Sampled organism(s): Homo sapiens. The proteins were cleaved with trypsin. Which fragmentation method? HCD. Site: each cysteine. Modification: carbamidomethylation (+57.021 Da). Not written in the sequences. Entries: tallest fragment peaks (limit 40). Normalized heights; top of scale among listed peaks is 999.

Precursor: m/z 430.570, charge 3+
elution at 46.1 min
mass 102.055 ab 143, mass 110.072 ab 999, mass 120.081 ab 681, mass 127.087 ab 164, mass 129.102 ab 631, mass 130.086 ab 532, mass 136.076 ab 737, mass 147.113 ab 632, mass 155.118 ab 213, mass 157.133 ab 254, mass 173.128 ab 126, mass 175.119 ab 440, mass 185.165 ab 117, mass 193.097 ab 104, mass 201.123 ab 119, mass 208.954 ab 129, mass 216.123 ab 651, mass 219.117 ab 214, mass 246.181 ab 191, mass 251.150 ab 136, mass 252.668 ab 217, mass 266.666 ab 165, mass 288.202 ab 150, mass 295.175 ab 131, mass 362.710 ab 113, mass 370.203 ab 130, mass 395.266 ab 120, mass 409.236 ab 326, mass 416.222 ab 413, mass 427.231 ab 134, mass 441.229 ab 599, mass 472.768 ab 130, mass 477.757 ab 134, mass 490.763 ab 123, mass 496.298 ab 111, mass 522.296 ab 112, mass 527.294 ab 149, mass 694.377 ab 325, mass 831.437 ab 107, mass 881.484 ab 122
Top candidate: M[Oxidation]VVLHGYEVVK 99%
Modified residues: oxidation on M1
Molecular formula: C59H96N14O16S
Share of listed intensity explained: 53%
Bond coverage: 7 of 10
Organism: Homo sapiens
Order not fixed by the main ion series: M1-V2, G6-E8
What each peak is: immonium E = 102.06, immonium H = 110.07, y1-H2O = 129.10, y1-NH3 = 130.09, immonium Y = 136.08, y1 = 147.11, y3^2 = 173.13, a2 = 219.12, y2 = 246.18, int LH = 251.15, b4-CH4SO = 395.27, precursor-CH4SO^3 = 409.24, y7^2 = 416.22, y8^2 = 472.77, y9^2 = 522.30, y6 = 694.38, y7 = 831.44